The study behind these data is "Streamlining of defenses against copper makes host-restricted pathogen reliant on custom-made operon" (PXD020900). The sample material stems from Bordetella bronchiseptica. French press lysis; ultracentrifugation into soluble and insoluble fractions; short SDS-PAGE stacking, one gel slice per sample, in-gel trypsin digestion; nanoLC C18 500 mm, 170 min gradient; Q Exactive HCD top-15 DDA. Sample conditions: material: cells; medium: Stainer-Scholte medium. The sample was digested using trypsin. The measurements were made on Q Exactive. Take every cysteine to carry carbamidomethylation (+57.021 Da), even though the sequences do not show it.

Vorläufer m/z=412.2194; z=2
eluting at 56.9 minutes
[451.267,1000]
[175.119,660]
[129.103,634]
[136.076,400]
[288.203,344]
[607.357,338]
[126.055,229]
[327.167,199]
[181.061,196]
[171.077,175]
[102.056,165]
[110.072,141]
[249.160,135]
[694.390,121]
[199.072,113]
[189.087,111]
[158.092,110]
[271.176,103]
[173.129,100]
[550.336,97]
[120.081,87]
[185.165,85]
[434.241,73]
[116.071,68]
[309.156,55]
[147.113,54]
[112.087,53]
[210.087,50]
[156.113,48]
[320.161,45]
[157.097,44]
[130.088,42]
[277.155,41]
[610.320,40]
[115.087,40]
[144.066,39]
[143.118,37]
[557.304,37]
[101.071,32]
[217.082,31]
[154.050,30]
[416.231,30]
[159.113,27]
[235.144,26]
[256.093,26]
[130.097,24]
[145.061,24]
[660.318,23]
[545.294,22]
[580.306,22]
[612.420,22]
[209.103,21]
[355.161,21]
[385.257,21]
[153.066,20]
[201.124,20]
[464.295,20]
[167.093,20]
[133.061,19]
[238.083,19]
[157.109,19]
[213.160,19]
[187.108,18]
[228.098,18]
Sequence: ESGVYLR
ID confidence: 0.99
PTMs: none; Molecular formula: C36H58N10O12; Precursor error: +0.8 ppm; Explained intensity: 68%; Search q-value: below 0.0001; Taxon: Bordetella bronchiseptica
Marked peaks: 175.119 is y1, 288.203 is y2, 451.267 is y3, 550.336 is y4, 607.357 is y5, 694.390 is y6, 217.082 is b2, 157.109 is y1-H2O, 158.092 is y1-NH3, 271.176 is y2-NH3, 434.241 is y3-NH3, 199.072 is b2-H2O, 256.093 is b3-H2O, 355.161 is b4-H2O, 102.056 is a1, 189.087 is a2, 129.103 is internal GV-CO, 145.061 is internal SG, 157.097 is internal GV, 249.160 is internal YL-CO, 277.155 is internal YL, 320.161 is internal GVY, 112.087 is immonium R-NH3, 136.076 is immonium Y